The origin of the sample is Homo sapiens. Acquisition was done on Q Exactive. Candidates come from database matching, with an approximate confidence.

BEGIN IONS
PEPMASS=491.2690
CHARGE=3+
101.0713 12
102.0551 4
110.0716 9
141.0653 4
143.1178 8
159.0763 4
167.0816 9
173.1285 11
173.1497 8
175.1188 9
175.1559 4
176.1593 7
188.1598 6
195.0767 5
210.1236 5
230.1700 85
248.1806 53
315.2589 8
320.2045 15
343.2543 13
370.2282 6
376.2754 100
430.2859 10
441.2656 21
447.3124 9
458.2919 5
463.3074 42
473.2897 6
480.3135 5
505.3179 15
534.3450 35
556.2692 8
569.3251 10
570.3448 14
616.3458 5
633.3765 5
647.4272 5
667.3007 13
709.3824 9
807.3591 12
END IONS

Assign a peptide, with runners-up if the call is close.
[TMT6plex]-AS[Phospho]AQASLASK[TMT6plex] 99%

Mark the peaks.
101.0713 → Q immonium
141.0653 → AS-H2O internal
159.0763 → AS internal
230.1700 → whole tag
370.2282 → b2-H3PO4
376.2754 → y1
441.2656 → b3-H3PO4
463.3074 → y2
534.3450 → y3
569.3251 → b4-H3PO4
647.4272 → y4
667.3007 → b4
807.3591 → b6-H2O